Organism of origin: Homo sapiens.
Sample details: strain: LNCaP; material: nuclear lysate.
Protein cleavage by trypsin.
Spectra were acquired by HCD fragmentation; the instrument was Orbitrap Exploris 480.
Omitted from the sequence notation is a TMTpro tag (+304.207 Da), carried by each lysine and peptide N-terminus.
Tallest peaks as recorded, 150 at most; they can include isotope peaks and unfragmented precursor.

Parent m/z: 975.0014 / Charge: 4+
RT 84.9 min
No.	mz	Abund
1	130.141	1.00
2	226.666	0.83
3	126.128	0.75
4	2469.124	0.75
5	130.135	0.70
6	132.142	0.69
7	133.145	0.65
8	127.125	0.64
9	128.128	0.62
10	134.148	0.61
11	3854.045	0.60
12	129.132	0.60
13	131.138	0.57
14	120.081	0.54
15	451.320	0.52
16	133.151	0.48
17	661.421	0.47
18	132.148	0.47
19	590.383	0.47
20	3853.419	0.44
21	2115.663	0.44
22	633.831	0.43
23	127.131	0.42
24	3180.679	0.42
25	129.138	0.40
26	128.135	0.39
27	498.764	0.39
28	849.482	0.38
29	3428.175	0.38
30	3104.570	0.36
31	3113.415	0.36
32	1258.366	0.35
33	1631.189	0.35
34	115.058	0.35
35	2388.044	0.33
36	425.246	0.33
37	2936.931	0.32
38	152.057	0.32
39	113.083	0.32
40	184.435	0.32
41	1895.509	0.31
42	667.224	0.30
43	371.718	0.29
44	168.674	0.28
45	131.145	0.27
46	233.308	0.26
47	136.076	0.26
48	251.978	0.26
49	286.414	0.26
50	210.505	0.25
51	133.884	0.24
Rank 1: TAIAMGM[Oxidation]AQALGPDTPFTAIAGSEIFSLEM[Oxidation]SK, low, 60%
Measured neutral mass: 3895.976 Da
Ion assignments: 130.141 reporter ion, 126.128 reporter ion, 130.135 reporter ion, 132.142 reporter ion, 133.145 reporter ion, 127.125 reporter ion, 128.128 reporter ion, 134.148 reporter ion, 129.132 reporter ion, 131.138 reporter ion, 120.081 imm F, 451.320 y1, 133.151 reporter ion, 661.421 b4, 132.148 reporter ion, 590.383 b3, 127.131 reporter ion, 129.138 reporter ion, 128.135 reporter ion, 498.764 y6-H2O++, 849.482 b6, 131.145 reporter ion